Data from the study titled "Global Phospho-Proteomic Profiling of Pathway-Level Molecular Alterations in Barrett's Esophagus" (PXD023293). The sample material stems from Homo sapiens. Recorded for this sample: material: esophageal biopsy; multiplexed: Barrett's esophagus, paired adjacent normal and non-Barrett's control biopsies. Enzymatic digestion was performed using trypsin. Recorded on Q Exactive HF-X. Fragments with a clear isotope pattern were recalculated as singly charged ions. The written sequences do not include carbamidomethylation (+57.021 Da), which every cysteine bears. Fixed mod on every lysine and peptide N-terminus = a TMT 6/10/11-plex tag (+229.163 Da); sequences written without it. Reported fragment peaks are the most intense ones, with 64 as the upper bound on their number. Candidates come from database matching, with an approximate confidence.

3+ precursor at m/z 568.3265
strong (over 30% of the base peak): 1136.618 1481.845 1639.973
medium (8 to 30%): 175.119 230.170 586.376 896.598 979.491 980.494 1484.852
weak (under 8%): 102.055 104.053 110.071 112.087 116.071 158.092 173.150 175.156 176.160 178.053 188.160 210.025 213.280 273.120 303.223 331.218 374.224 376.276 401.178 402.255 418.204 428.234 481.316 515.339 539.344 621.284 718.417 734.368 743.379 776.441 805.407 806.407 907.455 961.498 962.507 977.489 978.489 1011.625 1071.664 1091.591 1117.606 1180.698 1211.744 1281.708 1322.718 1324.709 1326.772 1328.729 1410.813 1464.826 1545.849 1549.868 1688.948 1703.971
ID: M[Oxidation]DVTDKYK
P(correct): 90%
Elemental formula: C67[13C]12H130N13[15N]3O22S; Calculated mass: 1701.9580 Da; Error: -0.2 ppm; Protein's organism: Homo sapiens; Neutral mass: 1701.958 Da; Order not shown by the fragments: V3-T4
Ion assignments: 230.170 -> cleaved tag, 896.598 -> y3, 1211.744 -> y6, 743.379 -> b5-CH4SO, 1326.772 -> y7, 376.276 -> y1, 428.234 -> b2-CH4SO, 1011.625 -> y4, 539.344 -> y2, 104.053 -> immonium M